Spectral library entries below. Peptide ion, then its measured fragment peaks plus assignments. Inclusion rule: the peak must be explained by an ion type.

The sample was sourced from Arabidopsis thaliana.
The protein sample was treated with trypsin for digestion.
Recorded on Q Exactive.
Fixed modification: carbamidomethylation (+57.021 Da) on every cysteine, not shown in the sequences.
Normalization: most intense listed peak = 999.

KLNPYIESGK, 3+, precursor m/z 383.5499
> mz 129.103; h 415; ann y1-18
> mz 130.087; h 214; ann y1-17
> mz 136.076; h 999; ann immonium Y
> mz 147.113; h 279; ann y1
> mz 186.125; h 96; ann y2-18
> mz 204.136; h 235; ann y2
> mz 212.104; h 24; ann int NP
> mz 215.140; h 39; ann int IE-28
> mz 228.136; h 26; ann int LN
> mz 233.130; h 79; ann int PY-28
> mz 243.136; h 40; ann int IE
> mz 261.126; h 35; ann int PY
> mz 291.167; h 374; ann y3
> mz 338.218; h 41; ann b3-18
> mz 339.202; h 150; ann b3-17
> mz 356.231; h 221; ann b3
> mz 402.199; h 271; ann y4-18
> mz 420.211; h 214; ann y4
> mz 435.276; h 25; ann b4-18
> mz 436.260; h 81; ann b4-17
> mz 453.288; h 225; ann b4
> mz 533.295; h 268; ann y5
> mz 599.323; h 27; ann b5-17
> mz 616.345; h 122; ann b5
Chance of being right: 99%

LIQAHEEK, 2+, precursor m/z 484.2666
> mz 129.103; h 374; ann y1-18
> mz 130.088; h 155; ann y1-17
> mz 147.114; h 218; ann y1
> mz 199.182; h 999; ann a2
> mz 209.105; h 62; ann int AH
> mz 227.177; h 143; ann b2
> mz 249.100; h 42; ann int HE-18
> mz 258.146; h 72; ann y2-18
> mz 267.110; h 108; ann int HE
> mz 276.154; h 86; ann y2
> mz 320.136; h 96; ann int AHE-18
> mz 337.161; h 79; ann int QAH
> mz 338.148; h 83; ann int AHE
> mz 362.177; h 114; ann y6-18(2+)
> mz 362.670; h 178; ann y6-17(2+)
> mz 387.191; h 128; ann y3-18
> mz 396.153; h 58; ann int HEE
> mz 405.197; h 94; ann y3
> mz 427.724; h 86; ann y7(2+)
> mz 466.204; h 87; ann int QAHE
> mz 542.260; h 287; ann y4
> mz 613.297; h 347; ann y5
> mz 723.348; h 254; ann y6-18
> mz 724.334; h 484; ann y6-17
> mz 741.358; h 531; ann y6
> mz 854.441; h 157; ann y7
Chance of being right: 99%